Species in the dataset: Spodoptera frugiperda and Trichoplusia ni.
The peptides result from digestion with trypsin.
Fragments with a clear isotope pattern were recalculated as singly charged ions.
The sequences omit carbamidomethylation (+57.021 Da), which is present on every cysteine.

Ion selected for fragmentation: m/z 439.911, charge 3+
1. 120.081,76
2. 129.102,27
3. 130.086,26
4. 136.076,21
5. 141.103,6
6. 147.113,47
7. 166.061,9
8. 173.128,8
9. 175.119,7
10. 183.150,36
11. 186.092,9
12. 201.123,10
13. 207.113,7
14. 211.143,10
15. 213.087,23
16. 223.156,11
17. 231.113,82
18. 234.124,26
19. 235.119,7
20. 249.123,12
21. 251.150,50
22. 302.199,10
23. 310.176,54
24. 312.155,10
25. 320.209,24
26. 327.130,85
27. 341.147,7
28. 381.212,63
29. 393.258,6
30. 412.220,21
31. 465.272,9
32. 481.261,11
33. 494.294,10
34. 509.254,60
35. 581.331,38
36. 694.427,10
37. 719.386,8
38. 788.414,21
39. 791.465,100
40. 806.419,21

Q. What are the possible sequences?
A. EFLHPISIAYK
Probability correct: 0.99

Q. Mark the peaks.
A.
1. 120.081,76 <immonium F>
2. 129.102,27 <y1-H2O>
3. 130.086,26 <y1-NH3>
4. 136.076,21 <immonium Y>
5. 141.103,6 <unassigned>
6. 147.113,47 <y1>
7. 166.061,9 <unassigned>
8. 173.128,8 <internal IS-CO>
9. 175.119,7 <unassigned>
10. 183.150,36 <internal PI-CO>
11. 186.092,9 <unassigned>
12. 201.123,10 <internal IS>
13. 207.113,7 <unassigned>
14. 211.143,10 <internal PI>
15. 213.087,23 <unassigned>
16. 223.156,11 <internal LH-CO>
17. 231.113,82 <unassigned>
18. 234.124,26 <unassigned>
19. 235.119,7 <internal HP>
20. 249.123,12 <a2>
21. 251.150,50 <internal LH>
22. 302.199,10 <unassigned>
23. 310.176,54 <y2>
24. 312.155,10 <unassigned>
25. 320.209,24 <unassigned>
26. 327.130,85 <unassigned>
27. 341.147,7 <unassigned>
28. 381.212,63 <y3>
29. 393.258,6 <unassigned>
30. 412.220,21 <unassigned>
31. 465.272,9 <unassigned>
32. 481.261,11 <unassigned>
33. 494.294,10 <y4>
34. 509.254,60 <b4-H2O>
35. 581.331,38 <y5>
36. 694.427,10 <unassigned>
37. 719.386,8 <b6-H2O>
38. 788.414,21 <unassigned>
39. 791.465,100 <y7>
40. 806.419,21 <b7-H2O>

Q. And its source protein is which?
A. Probable isoaspartyl peptidase/L-asparaginase GA20639 isoform X1 (LOC113491893, A0A7E5V9E1, Trichoplusia ni), residues 179 to 189.

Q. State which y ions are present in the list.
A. y1, y2, y3, y4, y5 and y7.

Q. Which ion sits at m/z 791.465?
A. The peak at m/z 791.465 is the ion y7, which here means the last 7 residues (PISIAYK), charge 1+.

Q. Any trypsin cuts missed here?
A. Missed sites: 0.